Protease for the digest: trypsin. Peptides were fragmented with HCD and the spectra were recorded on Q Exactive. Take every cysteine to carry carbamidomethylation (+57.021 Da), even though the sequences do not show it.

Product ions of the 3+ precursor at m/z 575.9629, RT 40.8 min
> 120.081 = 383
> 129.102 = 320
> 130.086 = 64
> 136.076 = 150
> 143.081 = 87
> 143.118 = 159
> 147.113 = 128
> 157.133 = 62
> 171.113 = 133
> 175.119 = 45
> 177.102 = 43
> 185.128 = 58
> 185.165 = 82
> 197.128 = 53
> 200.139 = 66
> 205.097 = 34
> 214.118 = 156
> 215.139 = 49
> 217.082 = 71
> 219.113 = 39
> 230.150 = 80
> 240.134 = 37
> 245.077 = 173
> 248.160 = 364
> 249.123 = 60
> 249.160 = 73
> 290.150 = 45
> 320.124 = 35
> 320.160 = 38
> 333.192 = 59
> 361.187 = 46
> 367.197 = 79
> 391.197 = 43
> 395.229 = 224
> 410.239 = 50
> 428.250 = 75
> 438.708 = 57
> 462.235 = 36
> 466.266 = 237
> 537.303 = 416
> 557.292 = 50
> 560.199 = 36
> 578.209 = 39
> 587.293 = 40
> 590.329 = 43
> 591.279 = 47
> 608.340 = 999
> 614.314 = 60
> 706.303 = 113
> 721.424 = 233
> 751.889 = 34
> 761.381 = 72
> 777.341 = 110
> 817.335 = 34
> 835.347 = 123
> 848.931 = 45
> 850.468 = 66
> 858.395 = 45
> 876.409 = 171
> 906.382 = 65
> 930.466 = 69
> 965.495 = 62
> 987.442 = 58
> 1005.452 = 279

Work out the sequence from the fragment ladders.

With a charge of 3+, the precursor at m/z 575.9629 amounts to 1724.867 Da as a neutral molecule.

y series, reading in from the C-terminus, initial value water plus a proton (19.018):
y1 147.113: +128.095 = K
y2 248.160: +101.047 = T
y3 395.229: +147.069 = F
y4 466.266: +71.037 = A
y5 537.303: +71.037 = A
y6 608.340: +71.037 = A
y7 721.424: +113.084 = L/I
y8 850.468: +129.044 = E
y9 965.495: +115.027 = D
Subtracting the last y ion from MH+: 760.38 = a stretch of undetermined residues

b ions in order from the N-terminus, measured from a proton (1.007):
b2 171.113: +170.106 = a mass that would fit A + V, or G + L/I
b4 428.250: +257.137 = a mass that would fit E + K, or R + T
b5 557.292: +129.042 = E
b6 614.314: +57.022 = G
b7 761.381: +147.067 = F
b8 876.409: +115.028 = D
b9 1005.452: +129.043 = E

Putting the steps together: [170.106 Da][257.137 Da]EGFDELAAAFTK. This is not a full sequence. Mass does not tell L from I, so L stands for either.

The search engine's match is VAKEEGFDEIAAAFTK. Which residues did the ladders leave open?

Gap 170.106 -> VA (170.106)
Gap 257.137 -> KE (257.138)
Peptide mass: 1724.862 Da (calculated).

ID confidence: very high, 99%
Ions assigned: 608.340: y6 | 537.303: y5 | 120.081: immonium F | 248.160: y2 | 129.102: y1-H2O | 1005.452: b9 | 466.266: y4 | 721.424: y7 | 395.229: y3 | 245.077: internal DE | 876.409: b8 | 143.118: a2 | 214.118: internal AAA | 171.113: b2 | 147.113: y1 | 143.081: internal AA | 230.150: y2-H2O | 428.250: b4 | 761.381: b7 | 217.082: internal DE-CO | 850.468: y8 | 200.139: internal AK | 130.086: y1-NH3 | 157.133: internal IA-CO | 965.495: y9 | 249.123: internal FT | 614.314: b6 | 987.442: b9-H2O | 185.128: internal IA | 438.708: b8(2+) | 410.239: b4-H2O | 557.292: b5 | 361.187: internal AAAF | 290.150: internal AAF | 858.395: b8-H2O | 177.102: internal GF-CO | 590.329: y6-H2O | 391.197: internal AAFT | 219.113: internal AF | 320.160: internal AFT | 320.124: internal GFD | 205.097: internal GF